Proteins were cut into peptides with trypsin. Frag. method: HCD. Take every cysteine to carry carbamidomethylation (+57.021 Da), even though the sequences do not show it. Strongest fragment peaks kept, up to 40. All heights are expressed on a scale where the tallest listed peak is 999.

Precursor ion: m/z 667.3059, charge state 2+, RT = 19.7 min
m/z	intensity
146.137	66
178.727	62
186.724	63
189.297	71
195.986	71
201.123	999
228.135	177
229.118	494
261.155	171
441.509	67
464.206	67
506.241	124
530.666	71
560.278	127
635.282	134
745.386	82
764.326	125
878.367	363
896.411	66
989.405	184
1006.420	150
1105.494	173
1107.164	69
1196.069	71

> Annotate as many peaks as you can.
y2+ +NK	261.155
y4+ +NM	506.241
y5+ +E	635.282
y6+ +E	764.326
y7+ +N	878.367
y8+ +Q	1006.420
y9+ +V	1105.494
b2+ +DI	229.118
y8-NH3+	989.405
a2+	201.123
internal VQ	228.135

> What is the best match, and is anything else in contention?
{"DIVQNEENMNK": "firm, 99%"}

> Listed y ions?
y2, y4, y5, y6, y7, y8 and y9.

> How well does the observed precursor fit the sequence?
Compared with the calculated m/z (667.3063), the error amounts to -0.5 ppm.

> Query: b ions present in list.
b2.

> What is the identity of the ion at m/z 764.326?
The signal at m/z 764.326 is annotated y6+: the last 6 residues (EENMNK), charge 1+.